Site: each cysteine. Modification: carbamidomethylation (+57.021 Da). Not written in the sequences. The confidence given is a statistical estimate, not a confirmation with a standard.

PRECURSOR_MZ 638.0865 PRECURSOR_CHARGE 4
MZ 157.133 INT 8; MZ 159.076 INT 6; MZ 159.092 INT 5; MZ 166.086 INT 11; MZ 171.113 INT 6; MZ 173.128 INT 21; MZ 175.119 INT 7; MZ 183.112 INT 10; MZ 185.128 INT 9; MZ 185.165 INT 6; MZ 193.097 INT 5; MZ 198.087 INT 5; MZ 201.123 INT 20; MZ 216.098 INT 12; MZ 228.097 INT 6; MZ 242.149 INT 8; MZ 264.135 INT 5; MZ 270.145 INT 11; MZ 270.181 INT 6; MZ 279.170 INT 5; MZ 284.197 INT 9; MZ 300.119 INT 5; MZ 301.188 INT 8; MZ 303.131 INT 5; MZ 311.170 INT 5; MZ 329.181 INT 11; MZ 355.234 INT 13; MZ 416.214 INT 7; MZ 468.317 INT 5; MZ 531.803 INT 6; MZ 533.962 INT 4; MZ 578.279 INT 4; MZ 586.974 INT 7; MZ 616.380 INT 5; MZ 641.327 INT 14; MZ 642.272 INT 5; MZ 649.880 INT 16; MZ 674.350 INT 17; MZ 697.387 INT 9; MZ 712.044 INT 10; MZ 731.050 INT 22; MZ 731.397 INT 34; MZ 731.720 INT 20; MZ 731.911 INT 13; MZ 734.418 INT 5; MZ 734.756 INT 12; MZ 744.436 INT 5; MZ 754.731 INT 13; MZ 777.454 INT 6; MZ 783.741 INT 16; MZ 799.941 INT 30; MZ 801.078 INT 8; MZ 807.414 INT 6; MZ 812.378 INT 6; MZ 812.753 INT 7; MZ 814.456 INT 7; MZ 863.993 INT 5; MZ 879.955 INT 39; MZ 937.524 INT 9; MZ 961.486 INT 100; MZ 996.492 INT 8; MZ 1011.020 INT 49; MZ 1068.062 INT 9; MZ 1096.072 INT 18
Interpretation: LSSAGLVYCHYGERVIQSILQR
Match confidence: 99%
Alternative assignments: -
PTMs: only the fixed ones; Calculated monoisotopic mass: 2548.3220 Da; Precursor error: -2.0 ppm; Share of listed intensity explained: 65%; Cleavages seen: 13 of 21; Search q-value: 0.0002
Peak identities: 961.486 y(15)++, 1011.020 y(16)++, 879.955 y(14)++, 799.941 y(13)++, 731.050 y(18)+++, 173.128 a(2), 201.123 b(2), 1096.072 y(18)++, 674.350 y(16)+++, 649.880 y(11)++, 783.741 y(20)+++, 641.327 y(15)+++, 754.731 y(19)+++, 355.234 int ILQ, 216.098 int QS, 329.181 int IQS, 270.145 b(3)-H2O, 183.112 b(2)-H2O, 242.149 int IQ, 175.119 y(1), 416.214 b(5), 812.753 y(21)+++, 586.974 y(14)+++, 270.181 int GLV, 159.076 int SA, 171.113 int GL, 744.436 y(6), 311.170 int IQS-H2O, 616.380 y(5), 198.087 int QS-H2O, 303.131 int SSAG

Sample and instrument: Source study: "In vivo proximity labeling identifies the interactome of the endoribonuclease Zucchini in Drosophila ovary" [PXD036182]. Biological source: Drosophila melanogaster. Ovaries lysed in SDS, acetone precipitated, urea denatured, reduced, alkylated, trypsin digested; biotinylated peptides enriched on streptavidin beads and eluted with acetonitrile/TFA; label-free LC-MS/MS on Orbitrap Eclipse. The sample: material: ovary; extract: streptavidin-enriched biotinylated peptides. For digestion, trypsin was used. Measured on Orbitrap Eclipse (HCD).